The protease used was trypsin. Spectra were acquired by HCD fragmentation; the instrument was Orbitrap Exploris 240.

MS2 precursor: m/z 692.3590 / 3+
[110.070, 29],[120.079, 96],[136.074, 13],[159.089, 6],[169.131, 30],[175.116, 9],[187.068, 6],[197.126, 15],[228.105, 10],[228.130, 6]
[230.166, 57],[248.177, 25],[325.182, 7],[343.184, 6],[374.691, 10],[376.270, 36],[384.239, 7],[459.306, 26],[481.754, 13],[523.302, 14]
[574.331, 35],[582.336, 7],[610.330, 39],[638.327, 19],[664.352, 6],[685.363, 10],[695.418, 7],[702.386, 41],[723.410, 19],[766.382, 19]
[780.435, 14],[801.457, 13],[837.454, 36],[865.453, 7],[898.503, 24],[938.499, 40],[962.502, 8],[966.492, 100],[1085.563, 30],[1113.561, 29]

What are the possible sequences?
(tmt)-PGPELGGEFPVQDM(ox)K(tmt)
Estimated probability: 99%
Other candidates: none close

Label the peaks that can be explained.
376.270 y1 | 523.302 y2 | 638.327 y3 | 766.382 y4 | 865.453 y5 | 962.502 y6 | 481.754 y6²⁺ | 384.239 b2 | 610.330 b4 | 723.410 b5 | 780.435 b6 | 837.454 b7 | 966.492 b8 | 1113.561 b9 | 459.306 y2-CH4SO | 574.331 y3-CH4SO | 702.386 y4-CH4SO | 374.691 y4-H2O²⁺ | 801.457 y5-CH4SO | 898.503 y6-CH4SO | 582.336 a4 | 695.418 a5 | 938.499 a8 | 1085.563 a9 | 169.131 PV-CO internal | 187.068 GE internal | 197.126 PV internal | 228.130 VQ internal | 325.182 PVQ internal | 120.079 immonium F | 230.166 tag ion